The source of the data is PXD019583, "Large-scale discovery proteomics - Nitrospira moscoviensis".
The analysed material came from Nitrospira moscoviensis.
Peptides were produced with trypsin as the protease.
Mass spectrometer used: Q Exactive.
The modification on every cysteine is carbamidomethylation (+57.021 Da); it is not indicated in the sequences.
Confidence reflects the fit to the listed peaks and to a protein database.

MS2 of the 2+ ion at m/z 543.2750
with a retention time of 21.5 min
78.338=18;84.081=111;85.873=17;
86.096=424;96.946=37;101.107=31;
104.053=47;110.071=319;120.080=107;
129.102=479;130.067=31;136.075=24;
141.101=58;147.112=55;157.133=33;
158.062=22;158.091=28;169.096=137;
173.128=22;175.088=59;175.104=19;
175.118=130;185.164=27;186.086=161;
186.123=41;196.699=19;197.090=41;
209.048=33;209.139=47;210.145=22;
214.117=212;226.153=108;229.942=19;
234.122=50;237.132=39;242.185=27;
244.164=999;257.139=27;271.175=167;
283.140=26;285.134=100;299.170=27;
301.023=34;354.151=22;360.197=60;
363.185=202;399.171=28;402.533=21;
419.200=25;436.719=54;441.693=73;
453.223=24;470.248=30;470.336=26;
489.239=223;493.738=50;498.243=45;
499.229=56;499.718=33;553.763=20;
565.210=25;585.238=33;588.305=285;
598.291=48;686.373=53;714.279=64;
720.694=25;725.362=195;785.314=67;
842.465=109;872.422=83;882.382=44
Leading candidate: VNFHVENAR
How sure: confident
Modifications: none; Molecular formula: C47H72N16O14; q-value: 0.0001; Protein match: DNA-directed RNA polymerase subunit alpha (rpoA, A0A0K2G9L2); Protein's organism: Nitrospira moscoviensis; Neutral mass: 1084.535 Da; Order not fixed by the main ion series: N7-A8
Interpreted peaks:
ion	m/z
immonium H	110.07
immonium F	120.08
y1-NH3	158.09
y1	175.12
a2	186.12
b2-NH3	197.09
b2	214.12
y3	360.20
y6²⁺	363.19
NFH internal	399.17
y7²⁺	436.72
a4	470.25
y4	489.24
y8²⁺	493.74
b4	498.24
y5	588.31
y6	725.36